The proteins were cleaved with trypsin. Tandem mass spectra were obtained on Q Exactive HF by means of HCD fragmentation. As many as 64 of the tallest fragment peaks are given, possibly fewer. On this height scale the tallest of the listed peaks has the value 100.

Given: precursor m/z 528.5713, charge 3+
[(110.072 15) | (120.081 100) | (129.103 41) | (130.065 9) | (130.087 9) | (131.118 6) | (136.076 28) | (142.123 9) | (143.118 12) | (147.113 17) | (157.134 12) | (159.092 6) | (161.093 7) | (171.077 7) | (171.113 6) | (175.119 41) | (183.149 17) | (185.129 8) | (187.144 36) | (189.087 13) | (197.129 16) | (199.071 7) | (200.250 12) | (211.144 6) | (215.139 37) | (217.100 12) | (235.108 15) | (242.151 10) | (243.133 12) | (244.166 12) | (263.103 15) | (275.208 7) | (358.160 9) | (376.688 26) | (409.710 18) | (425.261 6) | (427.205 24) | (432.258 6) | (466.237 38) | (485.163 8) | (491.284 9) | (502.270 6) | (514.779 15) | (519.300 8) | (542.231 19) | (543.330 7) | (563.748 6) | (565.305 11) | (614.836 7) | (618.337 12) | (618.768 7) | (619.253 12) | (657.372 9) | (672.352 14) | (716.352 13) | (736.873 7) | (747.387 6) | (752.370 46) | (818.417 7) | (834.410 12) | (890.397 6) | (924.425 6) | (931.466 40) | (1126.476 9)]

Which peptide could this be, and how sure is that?
* FDTSSDPSEWKER	secure

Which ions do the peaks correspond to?
120.08 immonium F
159.09 immonium W
175.12 y1+
235.11 a2+
263.10 b2+
432.26 y3+
466.24 y7++
618.34 y4+
747.39 y5+
834.41 y6+
931.47 y7+
Probably mixed in: ITIQSDGDPIDHDR (3+), giving b2+ 215.14, y3+ 427.21, y4+ 542.23, y6+ 752.37, y8+ 924.43, y10+ 1126.48